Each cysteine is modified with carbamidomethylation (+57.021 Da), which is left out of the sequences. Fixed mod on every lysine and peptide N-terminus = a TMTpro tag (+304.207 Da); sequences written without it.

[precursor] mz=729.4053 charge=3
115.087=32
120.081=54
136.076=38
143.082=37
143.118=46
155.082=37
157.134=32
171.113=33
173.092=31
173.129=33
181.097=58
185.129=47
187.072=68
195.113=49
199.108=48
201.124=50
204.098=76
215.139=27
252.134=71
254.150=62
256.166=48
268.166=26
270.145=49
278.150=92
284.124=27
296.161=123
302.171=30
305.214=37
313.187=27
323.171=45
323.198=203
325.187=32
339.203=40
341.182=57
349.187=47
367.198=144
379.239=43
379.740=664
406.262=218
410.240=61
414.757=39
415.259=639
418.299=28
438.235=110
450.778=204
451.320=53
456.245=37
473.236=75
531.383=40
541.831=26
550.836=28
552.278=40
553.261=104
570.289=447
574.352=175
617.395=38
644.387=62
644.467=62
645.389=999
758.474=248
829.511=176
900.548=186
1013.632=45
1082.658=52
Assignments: {"115.087": "internal AA-CO", "143.082": "internal AA", "155.082": "internal TA-H2O", "157.134": "internal AL-CO", "171.113": "internal TP-CO", "173.092": "internal TA", "173.129": "internal LS-CO", "181.097": "internal TP-H2O", "185.129": "internal AL", "187.072": "y2-NH3", "195.113": "internal PP", "199.108": "internal TP", "201.124": "internal LS", "204.098": "y2", "215.139": "internal LT", "252.134": "internal PTA-H2O", "256.166": "internal AAL", "270.145": "internal PTA", "278.150": "internal TPP-H2O", "296.161": "internal TPP", "302.171": "internal SLT", "305.214": "tag ion", "341.182": "internal PTAA", "367.198": "internal PPTA", "406.262": "b1", "438.235": "internal PPTAA", "473.236": "y5", "552.278": "y6-H2O", "553.261": "y6-NH3", "570.289": "y6", "574.352": "b3", "617.395": "a4", "645.389": "b4", "758.474": "b5", "829.511": "b6", "900.548": "b7", "1013.632": "b8", "1082.658": "b9-H2O"}
Plausible peptides:
- TPAALAALSLTGSGTPPTAAN, 0.99
Modifications: only the fixed ones; Precursor error: +1.2 ppm; Protein's organism: Homo sapiens; Termini: one end was not made by the enzyme

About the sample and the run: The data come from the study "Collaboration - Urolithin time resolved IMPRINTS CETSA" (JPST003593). Organism(s): Homo sapiens. Recorded for this sample: strain: HEK293; material: cells; fraction: 18. Enzyme used for proteolysis: trypsin. Spectra were acquired by HCD fragmentation; the instrument was Q Exactive.